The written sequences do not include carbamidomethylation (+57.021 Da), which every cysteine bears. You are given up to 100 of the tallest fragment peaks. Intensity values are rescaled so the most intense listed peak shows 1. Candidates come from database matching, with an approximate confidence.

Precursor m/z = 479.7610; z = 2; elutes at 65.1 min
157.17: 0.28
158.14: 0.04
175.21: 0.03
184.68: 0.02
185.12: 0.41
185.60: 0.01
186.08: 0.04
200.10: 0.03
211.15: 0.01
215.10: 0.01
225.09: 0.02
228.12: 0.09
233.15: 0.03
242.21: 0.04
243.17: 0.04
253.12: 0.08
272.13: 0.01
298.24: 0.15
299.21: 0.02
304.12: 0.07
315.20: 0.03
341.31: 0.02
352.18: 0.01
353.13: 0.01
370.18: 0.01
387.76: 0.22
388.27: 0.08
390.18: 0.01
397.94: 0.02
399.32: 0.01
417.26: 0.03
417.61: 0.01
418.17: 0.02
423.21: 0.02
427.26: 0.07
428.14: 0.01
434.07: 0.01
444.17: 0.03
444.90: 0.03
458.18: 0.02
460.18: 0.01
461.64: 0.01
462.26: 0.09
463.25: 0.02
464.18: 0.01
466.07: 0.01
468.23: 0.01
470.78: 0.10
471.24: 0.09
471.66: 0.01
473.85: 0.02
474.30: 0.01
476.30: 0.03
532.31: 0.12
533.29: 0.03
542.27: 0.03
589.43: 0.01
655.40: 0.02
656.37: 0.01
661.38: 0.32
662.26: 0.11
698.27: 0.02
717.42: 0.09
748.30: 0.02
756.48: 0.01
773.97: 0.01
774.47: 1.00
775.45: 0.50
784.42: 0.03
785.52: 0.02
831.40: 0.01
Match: AILEDIER
Confidence: very high, 99%
Mods: none
Elemental formula: C41H71N11O15
Calculated monoisotopic mass: 957.5131 Da
Matched intensity: 73%
Bond coverage: 6 of 7
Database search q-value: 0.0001
Protein match: Protein kinase domain-containing protein (AB1Y20_006453, A0AB34IYU2)
Protein positions: 461-468
Species: Prymnesium parvum
Measured neutral mass: 957.507 Da
Order taken from the database: A1-I2
Annotation: 157.17 [a(2) or y(1)-H2O] | 175.21 [y(1)] | 185.12 [b(2)] | 298.24 [b(3)] | 304.12 [y(2)] | 387.76 [y(6)^2] | 417.26 [y(3)] | 427.26 [b(4)] | 428.14 [b(4) 13C] | 470.78 [precursor-H2O^2] | 532.31 [y(4)] | 533.29 [y(4) 13C] | 542.27 [b(5)] | 655.40 [b(6)] | 656.37 [b(6) 13C] | 661.38 [y(5)] | 662.26 [y(5) 13C] | 774.47 [y(6)] | 775.45 [y(6) 13C] | 784.42 [b(7)] | 785.52 [b(7) 13C]

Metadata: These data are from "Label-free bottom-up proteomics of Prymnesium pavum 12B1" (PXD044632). The sample material stems from Prymnesium parvum. Recorded for this sample: strain: 12B1; material: lyophilized cell pellet; extract: tryptic peptides (urea/SDS lysate). The proteins had been digested by trypsin. Measured on Orbitrap Fusion (CID). Fragment masses are of low resolution, good to about 0.5 m/z.